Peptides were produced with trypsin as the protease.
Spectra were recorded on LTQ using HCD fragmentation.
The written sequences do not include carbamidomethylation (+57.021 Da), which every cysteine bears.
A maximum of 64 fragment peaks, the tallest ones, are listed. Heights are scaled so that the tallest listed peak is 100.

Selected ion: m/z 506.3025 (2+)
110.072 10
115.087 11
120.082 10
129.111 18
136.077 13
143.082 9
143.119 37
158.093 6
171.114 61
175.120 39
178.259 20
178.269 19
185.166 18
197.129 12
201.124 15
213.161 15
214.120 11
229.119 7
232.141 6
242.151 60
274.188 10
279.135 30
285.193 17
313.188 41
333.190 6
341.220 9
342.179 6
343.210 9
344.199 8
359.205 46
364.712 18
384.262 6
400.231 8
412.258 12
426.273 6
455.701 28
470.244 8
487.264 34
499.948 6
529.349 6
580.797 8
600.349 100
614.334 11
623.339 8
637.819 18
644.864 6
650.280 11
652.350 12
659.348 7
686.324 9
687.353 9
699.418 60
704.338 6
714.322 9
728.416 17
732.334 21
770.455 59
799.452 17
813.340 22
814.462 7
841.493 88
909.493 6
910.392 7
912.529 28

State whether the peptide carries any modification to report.
None to report.

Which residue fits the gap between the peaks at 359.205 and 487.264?
The step is 128.059; glutamine (Q) has residue mass 128.059 and matches it.

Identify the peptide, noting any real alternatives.
VAAAVLQPSR, probability 0.99

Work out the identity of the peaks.
600.349: y5
841.493: y8
171.114: b2
699.418: y6
242.151: b3
770.455: y7
359.205: y3
313.188: b4
175.120: y1
143.119: a2
487.264: y4
912.529: y9
185.166: internal-VL-28
285.193: a4
213.161: internal-VL
412.258: b5
214.120: internal-AAA
115.087: internal-AA-28
143.082: internal-AA
341.220: internal-VLQ
384.262: a5
342.179: y3-17
158.093: y1-17